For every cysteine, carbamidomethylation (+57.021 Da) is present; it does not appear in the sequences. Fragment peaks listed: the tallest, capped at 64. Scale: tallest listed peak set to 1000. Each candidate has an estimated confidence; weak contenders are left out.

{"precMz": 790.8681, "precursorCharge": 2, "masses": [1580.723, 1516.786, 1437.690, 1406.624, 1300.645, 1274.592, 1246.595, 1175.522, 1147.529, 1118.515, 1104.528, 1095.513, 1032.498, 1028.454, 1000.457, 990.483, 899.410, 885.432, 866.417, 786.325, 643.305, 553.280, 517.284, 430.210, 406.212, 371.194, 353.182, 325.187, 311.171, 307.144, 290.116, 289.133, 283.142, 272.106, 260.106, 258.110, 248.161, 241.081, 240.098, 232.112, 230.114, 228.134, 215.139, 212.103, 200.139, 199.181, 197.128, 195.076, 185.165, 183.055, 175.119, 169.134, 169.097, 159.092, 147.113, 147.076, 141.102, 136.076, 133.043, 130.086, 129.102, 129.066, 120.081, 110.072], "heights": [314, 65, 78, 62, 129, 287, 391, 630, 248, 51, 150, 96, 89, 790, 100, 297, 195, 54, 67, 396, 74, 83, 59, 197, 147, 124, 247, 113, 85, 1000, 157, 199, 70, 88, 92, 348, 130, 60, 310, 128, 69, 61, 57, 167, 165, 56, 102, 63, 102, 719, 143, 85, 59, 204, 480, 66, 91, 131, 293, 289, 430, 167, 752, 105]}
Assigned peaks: 307.14 [y(2)]; 1028.45 [b(8)]; 120.08 [immonium F]; 1175.52 [b(9)]; 147.11 [y(1)]; 129.10 [y(1)-18]; 786.33 [b(6)]; 1246.60 [a(10)]; 1580.72 [parent]; 133.04 [immonium C(cam)]; 130.09 [y(1)-17]; 1274.59 [b(10)]; 1147.53 [a(9)]; 289.13 [y(2)-18]; 899.41 [b(7)]; 290.12 [y(2)-17]; 406.21 [y(3)]; 232.11 [int VC-28]; 1000.46 [a(8)]; 260.11 [int VC]; 553.28 [y(4)]
Top hit: (fo)-DIEREDIEFVCK
Conf.: likely
Other candidates: none in contention

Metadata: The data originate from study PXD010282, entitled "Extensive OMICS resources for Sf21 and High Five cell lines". The study's record names Spodoptera frugiperda and Trichoplusia ni. Digest: trypsin. Processing: isotope clusters collapsed and converted to charge 1; other peaks left as measured.